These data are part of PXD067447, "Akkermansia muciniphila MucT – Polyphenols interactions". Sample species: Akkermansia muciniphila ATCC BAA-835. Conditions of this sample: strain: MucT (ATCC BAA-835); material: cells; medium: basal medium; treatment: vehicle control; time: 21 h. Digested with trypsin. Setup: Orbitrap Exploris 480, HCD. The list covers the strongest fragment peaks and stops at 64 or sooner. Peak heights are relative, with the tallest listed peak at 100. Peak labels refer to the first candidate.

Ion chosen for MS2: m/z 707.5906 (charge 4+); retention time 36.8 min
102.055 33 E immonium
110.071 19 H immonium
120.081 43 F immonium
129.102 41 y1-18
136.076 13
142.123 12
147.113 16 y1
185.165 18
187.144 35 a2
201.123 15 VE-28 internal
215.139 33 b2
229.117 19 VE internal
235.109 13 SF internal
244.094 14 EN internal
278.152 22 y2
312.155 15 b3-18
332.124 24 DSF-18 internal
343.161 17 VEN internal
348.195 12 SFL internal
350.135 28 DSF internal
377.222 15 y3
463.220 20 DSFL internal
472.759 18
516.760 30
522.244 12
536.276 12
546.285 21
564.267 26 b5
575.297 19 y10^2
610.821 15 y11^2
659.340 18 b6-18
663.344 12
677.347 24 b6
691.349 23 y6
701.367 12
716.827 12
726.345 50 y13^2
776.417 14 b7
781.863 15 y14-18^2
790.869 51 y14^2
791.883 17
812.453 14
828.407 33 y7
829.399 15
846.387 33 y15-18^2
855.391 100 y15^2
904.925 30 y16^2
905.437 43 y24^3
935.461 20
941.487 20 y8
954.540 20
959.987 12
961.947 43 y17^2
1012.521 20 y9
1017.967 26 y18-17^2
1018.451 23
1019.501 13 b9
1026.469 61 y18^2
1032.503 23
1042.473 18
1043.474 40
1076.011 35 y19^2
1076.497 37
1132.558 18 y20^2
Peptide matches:
1. LTDSFLVENVEEGC(pam)AHAIHNAEVMK (confidence 0.35)
2. LTDSFLVENVEEGC(pam)AHALHNAEVMK (confidence 0.35)
3. anything else (confidence 0.30)
The sequence fits with Ile and with Leu.